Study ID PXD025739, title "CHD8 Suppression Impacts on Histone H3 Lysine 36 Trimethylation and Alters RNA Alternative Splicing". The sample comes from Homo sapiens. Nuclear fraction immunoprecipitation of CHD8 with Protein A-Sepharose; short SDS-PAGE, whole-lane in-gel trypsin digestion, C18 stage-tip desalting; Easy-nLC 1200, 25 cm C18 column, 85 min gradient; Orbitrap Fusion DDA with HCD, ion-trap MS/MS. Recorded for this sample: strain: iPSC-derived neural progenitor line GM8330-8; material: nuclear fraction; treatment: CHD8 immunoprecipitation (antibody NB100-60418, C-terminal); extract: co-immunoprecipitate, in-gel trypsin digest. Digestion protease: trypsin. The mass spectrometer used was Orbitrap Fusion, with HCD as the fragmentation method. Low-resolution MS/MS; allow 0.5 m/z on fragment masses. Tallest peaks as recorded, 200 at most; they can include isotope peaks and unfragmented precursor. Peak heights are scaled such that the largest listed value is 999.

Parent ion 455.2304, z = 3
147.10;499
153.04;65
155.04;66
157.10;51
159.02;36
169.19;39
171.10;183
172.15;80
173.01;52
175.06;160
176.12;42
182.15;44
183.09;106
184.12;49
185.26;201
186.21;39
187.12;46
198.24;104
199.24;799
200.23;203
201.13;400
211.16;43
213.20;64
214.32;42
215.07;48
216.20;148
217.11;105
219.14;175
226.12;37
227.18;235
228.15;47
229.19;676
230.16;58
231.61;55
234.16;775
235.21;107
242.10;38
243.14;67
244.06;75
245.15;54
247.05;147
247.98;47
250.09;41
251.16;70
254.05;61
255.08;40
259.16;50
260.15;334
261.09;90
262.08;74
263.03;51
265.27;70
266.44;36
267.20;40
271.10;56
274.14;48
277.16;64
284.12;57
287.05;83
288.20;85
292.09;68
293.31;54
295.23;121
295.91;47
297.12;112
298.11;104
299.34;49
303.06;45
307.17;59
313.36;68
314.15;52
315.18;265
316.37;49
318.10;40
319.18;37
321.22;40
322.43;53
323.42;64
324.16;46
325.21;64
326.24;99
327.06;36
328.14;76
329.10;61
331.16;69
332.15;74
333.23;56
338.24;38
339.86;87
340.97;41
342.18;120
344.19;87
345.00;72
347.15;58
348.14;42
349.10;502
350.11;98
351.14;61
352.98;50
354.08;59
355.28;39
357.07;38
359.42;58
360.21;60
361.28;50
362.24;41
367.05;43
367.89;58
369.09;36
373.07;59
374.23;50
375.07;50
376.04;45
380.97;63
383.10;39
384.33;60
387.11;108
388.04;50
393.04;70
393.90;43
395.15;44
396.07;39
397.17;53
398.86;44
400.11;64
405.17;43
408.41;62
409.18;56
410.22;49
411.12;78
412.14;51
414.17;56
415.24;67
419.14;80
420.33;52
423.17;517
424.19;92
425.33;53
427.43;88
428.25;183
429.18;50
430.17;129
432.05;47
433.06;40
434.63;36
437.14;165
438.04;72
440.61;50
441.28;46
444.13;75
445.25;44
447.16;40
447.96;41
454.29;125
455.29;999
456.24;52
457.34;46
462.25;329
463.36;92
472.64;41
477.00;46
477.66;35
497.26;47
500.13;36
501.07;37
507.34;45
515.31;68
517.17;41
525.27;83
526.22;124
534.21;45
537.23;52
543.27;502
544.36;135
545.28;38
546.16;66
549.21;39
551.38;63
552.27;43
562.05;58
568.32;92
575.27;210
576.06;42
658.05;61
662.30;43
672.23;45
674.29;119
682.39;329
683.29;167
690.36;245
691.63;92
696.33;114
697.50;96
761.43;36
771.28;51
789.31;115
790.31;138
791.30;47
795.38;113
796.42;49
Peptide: KADLDMDLLN(deam)SK
Assignment confidence: 0.98
PTMs: deamidation on N10
Elemental formula: C57H98N14O22S
Error: -0.5 ppm
Bond coverage: 9 of 11
From protein: Chromodomain-helicase-DNA-binding protein 8 (CHD8, Q9HCK8)
Observed mass: 1362.669 Da
Order not fixed by the main ion series: K1-D3
Identified fragments: 147.10 is y1 | 234.16 is y2 | 349.10 is y3 | 462.25 is y4 | 575.27 is y5 | 690.36 is y6 | 315.18 is b3 | 428.25 is b4 | 543.27 is b5 | 674.29 is b6 | 789.31 is b7 | 331.16 is y3-H2O | 332.15 is y3-NH3 | 183.09 is b2-NH3 | 297.12 is b3-H2O | 526.22 is b5-NH3 | 525.27 is y9²⁺ or b5-H2O | 350.11 is y3 isotope | 429.18 is b4 isotope | 463.36 is y4 isotope | 544.36 is b5 isotope